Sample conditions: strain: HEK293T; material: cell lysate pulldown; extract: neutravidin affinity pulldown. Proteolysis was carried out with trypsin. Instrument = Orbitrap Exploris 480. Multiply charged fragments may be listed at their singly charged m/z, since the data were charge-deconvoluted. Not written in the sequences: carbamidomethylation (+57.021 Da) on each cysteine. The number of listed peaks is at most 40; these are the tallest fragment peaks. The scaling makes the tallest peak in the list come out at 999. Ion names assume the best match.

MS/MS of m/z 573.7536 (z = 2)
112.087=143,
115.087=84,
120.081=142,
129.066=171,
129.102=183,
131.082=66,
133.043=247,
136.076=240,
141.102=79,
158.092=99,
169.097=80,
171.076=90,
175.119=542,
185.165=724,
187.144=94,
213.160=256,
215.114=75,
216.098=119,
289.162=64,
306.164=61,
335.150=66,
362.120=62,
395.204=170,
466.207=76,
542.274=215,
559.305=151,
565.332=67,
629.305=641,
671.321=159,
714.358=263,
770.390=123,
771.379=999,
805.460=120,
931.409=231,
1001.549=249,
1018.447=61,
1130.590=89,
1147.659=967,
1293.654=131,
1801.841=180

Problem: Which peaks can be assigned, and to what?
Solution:
175.12  y1
395.20  y3
542.27  y4
629.31  y5
158.09  y1-NH3
112.09  imm(R-NH3)
120.08  imm(F)
133.04  imm(C(cam))
136.08  imm(Y)

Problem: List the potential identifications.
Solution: GSCGRSFGYR [probable, 90%]